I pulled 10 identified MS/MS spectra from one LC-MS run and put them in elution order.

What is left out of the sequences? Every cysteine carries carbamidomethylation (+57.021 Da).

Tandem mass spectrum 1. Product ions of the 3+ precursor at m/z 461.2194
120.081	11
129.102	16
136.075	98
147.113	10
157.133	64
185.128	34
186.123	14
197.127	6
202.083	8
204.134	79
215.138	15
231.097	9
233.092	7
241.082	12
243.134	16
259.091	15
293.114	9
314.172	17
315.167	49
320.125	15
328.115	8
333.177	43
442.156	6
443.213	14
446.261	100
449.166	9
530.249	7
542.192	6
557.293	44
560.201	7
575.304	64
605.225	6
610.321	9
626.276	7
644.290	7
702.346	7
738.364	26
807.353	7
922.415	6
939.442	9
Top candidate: ALEESNYELEGK
ID confidence: 0.99
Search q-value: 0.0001; Stretches of unproven order: A1-L2
Fragment ions: 129.102: y1-H2O; 136.075: imm. Y; 147.113: y1; 157.133: a2; 185.128: b2; 186.123: y2-H2O; 202.083: internal SN; 204.134: y2; 215.138: internal LE-CO; 231.097: internal EE-CO; 241.082: internal EE-H2O; 243.134: internal LE; 259.091: internal EE; 293.114: internal YE; 314.172: b3; 315.167: y3-H2O; 333.177: y3; 443.213: b4; 446.261: y4; 530.249: b5; 557.293: y5-H2O; 575.304: y5; 626.276: b6-H2O; 644.290: b6; 738.364: y6; 807.353: b7; 922.415: y8-NH3; 939.442: y8

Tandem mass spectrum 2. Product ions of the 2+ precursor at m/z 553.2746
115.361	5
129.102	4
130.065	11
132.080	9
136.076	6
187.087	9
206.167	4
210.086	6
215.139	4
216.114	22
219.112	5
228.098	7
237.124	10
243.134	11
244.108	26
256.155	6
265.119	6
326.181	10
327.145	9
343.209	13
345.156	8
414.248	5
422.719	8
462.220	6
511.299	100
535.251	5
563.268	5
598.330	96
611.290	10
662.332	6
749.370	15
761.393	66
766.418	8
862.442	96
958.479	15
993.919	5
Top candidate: GWTYSPAPAR
ID confidence: 0.99
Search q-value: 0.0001; Stretches of unproven order: G1-W2, P8-R10
Fragment ions: 136.076: imm. Y; 216.114: a2; 237.124: internal TY-CO; 244.108: b2; 256.155: y5^2; 265.119: internal TY; 326.181: y3-NH3; 327.145: b3-H2O; 343.209: y3; 345.156: b3; 414.248: y4; 422.719: y8-H2O^2; 511.299: y5; 598.330: y6; 761.393: y7; 862.442: y8

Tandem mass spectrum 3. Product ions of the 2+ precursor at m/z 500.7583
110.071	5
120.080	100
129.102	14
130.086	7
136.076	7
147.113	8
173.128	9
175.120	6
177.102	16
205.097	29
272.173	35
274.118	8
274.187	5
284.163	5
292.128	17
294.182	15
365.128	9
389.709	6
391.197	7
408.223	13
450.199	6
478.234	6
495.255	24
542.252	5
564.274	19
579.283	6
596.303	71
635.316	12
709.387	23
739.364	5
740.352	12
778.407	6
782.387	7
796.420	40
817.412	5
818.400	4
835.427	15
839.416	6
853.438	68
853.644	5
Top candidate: FGSLTSNFK
ID confidence: 0.99
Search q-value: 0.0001; Stretches of unproven order: none
Fragment ions: 120.080: imm. F; 129.102: y1-H2O; 130.086: y1-NH3; 147.113: y1; 177.102: a2; 205.097: b2; 274.118: b3-H2O; 292.128: b3; 294.182: y2; 389.709: y7-H2O^2; 391.197: y3-NH3; 408.223: y3; 450.199: internal TSNF; 478.234: y4-NH3; 495.255: y4; 579.283: y5-NH3; 596.303: y5; 709.387: y6; 778.407: y7-H2O; 796.420: y7; 835.427: y8-H2O; 853.438: y8

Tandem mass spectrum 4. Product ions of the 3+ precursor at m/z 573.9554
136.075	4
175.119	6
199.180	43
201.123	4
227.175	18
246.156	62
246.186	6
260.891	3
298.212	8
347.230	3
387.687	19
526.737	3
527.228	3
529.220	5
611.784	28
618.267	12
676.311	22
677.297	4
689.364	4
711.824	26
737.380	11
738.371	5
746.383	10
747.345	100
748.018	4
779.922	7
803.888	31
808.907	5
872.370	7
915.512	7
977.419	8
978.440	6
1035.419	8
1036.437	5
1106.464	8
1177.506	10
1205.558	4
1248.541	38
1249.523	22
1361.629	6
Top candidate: LLAAEGLYDRPCDAR
ID confidence: 0.99
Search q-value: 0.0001; Stretches of unproven order: G6-L7, Y8-D9, P11-D13
Fragment ions: 136.075: imm. Y; 175.119: y1; 199.180: a2; 227.175: b2; 246.156: y2; 298.212: b3; 387.687: y6^2; 526.737: y8^2; 529.220: internal DRPC; 611.784: y10^2; 618.267: y5; 676.311: y11^2; 711.824: y12^2; 747.345: y13^2; 803.888: y14^2; 872.370: y7-NH3

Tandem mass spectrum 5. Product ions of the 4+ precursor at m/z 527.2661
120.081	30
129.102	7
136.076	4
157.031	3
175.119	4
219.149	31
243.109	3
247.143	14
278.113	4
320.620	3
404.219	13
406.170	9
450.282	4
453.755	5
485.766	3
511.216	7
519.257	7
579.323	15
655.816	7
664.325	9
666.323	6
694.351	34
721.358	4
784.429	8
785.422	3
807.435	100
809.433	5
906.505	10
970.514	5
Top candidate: YNQLFINNEWHDAVSKK
ID confidence: 0.90
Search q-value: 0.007; Stretches of unproven order: Y1-N2, N7-E9, H11-K17
Fragment ions: 120.081: imm. F; 129.102: y1-H2O; 136.076: imm. Y; 278.113: b2; 406.170: b3; 485.766: y8^2; 519.257: b4; 655.816: y11-NH3^2; 664.325: y11^2; 666.323: b5; 784.429: y7; 970.514: y8

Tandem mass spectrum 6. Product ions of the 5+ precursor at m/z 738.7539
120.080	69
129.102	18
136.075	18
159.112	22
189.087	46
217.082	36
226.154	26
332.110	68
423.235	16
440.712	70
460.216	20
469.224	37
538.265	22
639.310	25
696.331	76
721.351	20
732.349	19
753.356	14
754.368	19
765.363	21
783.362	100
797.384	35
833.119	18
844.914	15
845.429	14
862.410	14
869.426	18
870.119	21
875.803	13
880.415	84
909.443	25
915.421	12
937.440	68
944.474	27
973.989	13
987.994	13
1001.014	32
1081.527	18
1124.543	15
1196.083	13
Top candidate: SEDLSTGVPKPPAASILHSHSYSDEFGPSGTDFTR
ID confidence: 0.90
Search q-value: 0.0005; Stretches of unproven order: L4-E25, F33-R35
Fragment ions: 120.080: imm. F; 136.075: imm. Y; 189.087: a2; 217.082: b2; 226.154: internal PK; 332.110: b3; 423.235: y3; 440.712: y8^2; 460.216: y9-H2O^2; 469.224: y9^2; 538.265: y4; 639.310: y5; 696.331: y6; 721.351: y34^5; 765.363: y7-H2O; 783.362: y7; 862.410: y8-H2O; 869.426: b25^3; 880.415: y8; 937.440: y9

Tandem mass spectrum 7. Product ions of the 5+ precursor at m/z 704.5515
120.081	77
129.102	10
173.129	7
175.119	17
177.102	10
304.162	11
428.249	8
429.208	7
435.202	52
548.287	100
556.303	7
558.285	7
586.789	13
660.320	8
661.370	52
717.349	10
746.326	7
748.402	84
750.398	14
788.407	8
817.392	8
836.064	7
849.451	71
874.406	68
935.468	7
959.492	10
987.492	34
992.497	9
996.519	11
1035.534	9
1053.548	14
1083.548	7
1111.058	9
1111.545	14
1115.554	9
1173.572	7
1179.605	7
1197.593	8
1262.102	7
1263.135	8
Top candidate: KLADQCTGLQGFLVFHSFGGGTGSGFTSLLMER
ID confidence: 0.99
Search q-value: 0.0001; Stretches of unproven order: K1-D4, C6-T7, L13-G21, G23-S24
Fragment ions: 120.081: imm. F; 175.119: y1; 304.162: y2; 428.249: b4; 435.202: y3; 548.287: y4; 556.303: b5; 558.285: b10^2; 586.789: b11^2; 660.320: b12^2; 661.370: y5; 748.402: y6; 817.392: b7; 849.451: y7; 874.406: b8; 959.492: a9; 987.492: b9; 996.519: y8; 1035.534: y9-H2O; 1053.548: y9; 1111.058: b21^2; 1115.554: b10; 1173.572: parent^3; 1197.593: y11; 1262.102: b25^2

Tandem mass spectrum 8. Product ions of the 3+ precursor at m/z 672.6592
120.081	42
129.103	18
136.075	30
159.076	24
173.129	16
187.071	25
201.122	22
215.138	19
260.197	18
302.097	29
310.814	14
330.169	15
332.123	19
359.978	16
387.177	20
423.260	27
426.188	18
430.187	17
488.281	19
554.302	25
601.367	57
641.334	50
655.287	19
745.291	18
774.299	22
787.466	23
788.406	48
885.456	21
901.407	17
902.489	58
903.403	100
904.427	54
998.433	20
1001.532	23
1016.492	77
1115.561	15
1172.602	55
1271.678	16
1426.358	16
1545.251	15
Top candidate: GEDLDSQVGVIDFSMYLK
ID confidence: 0.99
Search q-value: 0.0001; Stretches of unproven order: G1-E2, L4-Q7, I11-D12, L17-K18
Fragment ions: 120.081: imm. F; 129.103: y1-H2O; 136.075: imm. Y; 159.076: a2; 187.071: b2; 260.197: y2; 302.097: b3; 423.260: y3; 554.302: y4; 641.334: y5; 745.291: b7; 788.406: y6; 901.407: b9; 1016.492: y8; 1115.561: y9; 1172.602: y10; 1271.678: y11

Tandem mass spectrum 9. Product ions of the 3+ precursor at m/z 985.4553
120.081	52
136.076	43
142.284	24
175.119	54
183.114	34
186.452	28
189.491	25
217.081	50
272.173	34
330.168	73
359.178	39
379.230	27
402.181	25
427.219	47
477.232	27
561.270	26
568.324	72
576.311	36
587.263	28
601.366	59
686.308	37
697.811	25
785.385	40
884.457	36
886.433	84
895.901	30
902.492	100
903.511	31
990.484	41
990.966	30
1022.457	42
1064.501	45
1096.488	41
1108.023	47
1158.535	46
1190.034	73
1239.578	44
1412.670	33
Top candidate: TDIFVTSFGPVSDHDM[+15.9949]EYTIDVFFR
ID confidence: 0.90
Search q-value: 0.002; Stretches of unproven order: T1-D2, T6-F8, G9-V11, S12-D21, V22-F24
Fragment ions: 120.081: imm. F; 136.076: imm. Y; 175.119: y1; 217.081: b2; 330.168: b3; 477.232: b4; 568.324: y4; 576.311: b5; 895.901: y14^2; 1022.457: y17^2; 1190.034: y20^2; 1239.578: y21^2

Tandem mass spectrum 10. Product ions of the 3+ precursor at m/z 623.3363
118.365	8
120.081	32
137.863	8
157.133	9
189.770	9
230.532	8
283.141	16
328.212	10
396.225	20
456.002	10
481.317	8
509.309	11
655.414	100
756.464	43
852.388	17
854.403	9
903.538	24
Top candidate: IADFGFSNLFTPGQLLK
ID confidence: 0.90
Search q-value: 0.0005; Stretches of unproven order: I1-N8, P12-K17
Fragment ions: 120.081: imm. F; 157.133: a2; 283.141: internal PGQ; 328.212: y6^2; 396.225: internal PGQL; 509.309: internal PGQLL; 655.414: y6; 756.464: y7; 852.388: b8; 903.538: y8

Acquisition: The sample was taken from Rattus norvegicus. The digestion used trypsin. Measured on Orbitrap Exploris 480 (HCD).